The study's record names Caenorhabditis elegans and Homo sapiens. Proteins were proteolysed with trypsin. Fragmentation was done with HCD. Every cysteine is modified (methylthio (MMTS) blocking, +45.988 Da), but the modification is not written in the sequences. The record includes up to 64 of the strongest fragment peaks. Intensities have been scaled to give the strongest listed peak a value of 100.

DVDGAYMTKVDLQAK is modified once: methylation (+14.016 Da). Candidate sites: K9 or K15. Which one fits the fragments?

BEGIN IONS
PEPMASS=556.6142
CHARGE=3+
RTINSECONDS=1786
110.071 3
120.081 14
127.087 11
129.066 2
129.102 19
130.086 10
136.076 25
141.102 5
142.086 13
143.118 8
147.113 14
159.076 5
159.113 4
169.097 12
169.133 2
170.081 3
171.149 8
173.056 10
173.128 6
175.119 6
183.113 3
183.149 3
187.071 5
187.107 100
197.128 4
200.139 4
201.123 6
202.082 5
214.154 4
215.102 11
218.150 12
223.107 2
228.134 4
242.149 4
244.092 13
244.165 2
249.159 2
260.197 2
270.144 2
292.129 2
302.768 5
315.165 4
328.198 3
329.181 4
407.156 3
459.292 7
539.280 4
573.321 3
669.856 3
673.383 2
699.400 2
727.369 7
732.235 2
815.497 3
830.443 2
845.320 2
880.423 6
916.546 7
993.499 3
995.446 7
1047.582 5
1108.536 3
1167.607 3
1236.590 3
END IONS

Result: site K9, DVDGAYMTK[Methyl]VDLQAK. Agreement with y(1) at 147.113, y(2) at 218.150 and b(9) at 995.446 is found for K9 but not for K15.

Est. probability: 0.85
Assigned peaks:
m/z 129.066: internal GA
m/z 129.102: y(1)-H2O
m/z 130.086: y(1)-NH3
m/z 136.076: imm(Y)
m/z 147.113: y(1)
m/z 173.056: internal DG
m/z 187.107: a(2)
m/z 200.139: y(2)-H2O
m/z 201.123: y(2)-NH3
m/z 214.154: internal LQ-CO
m/z 215.102: b(2)
m/z 218.150: y(2)
m/z 242.149: internal LQ
m/z 244.092: internal DGA
m/z 244.165: internal TK[Methyl]
m/z 292.129: internal GAY
m/z 328.198: y(3)-H2O
m/z 329.181: y(3)-NH3
m/z 407.156: internal DGAY
m/z 459.292: y(4)
m/z 669.856: y(12)++
m/z 673.383: y(6)
m/z 727.369: y(13)++
m/z 815.497: y(7)
m/z 916.546: y(8)
m/z 995.446: b(9)
m/z 1047.582: y(9)